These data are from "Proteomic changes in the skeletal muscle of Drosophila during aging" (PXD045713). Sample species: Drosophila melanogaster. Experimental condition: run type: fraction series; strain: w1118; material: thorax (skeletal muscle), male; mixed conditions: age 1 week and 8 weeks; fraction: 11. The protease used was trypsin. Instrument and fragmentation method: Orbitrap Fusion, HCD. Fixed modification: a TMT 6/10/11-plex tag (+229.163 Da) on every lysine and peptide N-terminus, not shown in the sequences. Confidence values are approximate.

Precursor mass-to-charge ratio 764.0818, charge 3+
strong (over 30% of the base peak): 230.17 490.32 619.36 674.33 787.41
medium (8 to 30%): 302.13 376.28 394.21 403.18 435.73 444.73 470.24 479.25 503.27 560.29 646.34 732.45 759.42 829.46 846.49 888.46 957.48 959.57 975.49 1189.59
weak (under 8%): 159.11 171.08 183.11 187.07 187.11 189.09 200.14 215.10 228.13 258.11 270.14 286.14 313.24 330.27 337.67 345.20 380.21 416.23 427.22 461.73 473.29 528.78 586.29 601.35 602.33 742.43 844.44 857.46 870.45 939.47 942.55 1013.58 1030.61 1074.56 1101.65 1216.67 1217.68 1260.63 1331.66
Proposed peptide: DASGNITSVDAALNLENK
Probability correct: 99%
Chemical formula: C91[13C]8H166N24[15N]2O35
Calculated monoisotopic mass: 2289.2218 Da
Error: +0.8 ppm
Share of listed intensity explained: 84%
Bond coverage: 17 of 17
Taxon: Drosophila melanogaster
Measured neutral mass: 2289.224 Da
Matched peaks: b5 674.33, b6 787.41, y3 619.36, y2 490.32, whole tag 230.17, y5 846.49, b8-H2O 957.48, b7 888.46, y1 376.28, y4 732.45, int(TSVD) 403.18, b4 560.29, y6 959.57, int(SVD) 302.13, b8 975.49, a6 759.42, y5-NH3 829.46, b3 503.27, b10 1189.59, a5 646.34, int(NI) 228.13, y3-H2O 601.35, b7-H2O 870.45, b2 416.23, y7 1030.61, int(SV-CO) 159.11, int(SV) 187.11, b1 345.20, int(TS-H2O) 171.08, int(NI-CO) 200.14, y2-NH3 473.29, y14-NH3 2+ 857.46, y6-NH3 942.55, int(DAA) 258.11, int(DA) 187.07, b11 1260.63, y9 M+1 1217.68, int(TS) 189.09, y9 1216.67, b12 1331.66, int(VD) 215.10, int(VDA) 286.14, y3-NH3 602.33, y8 1101.65, b9 1074.56, y7-NH3 1013.58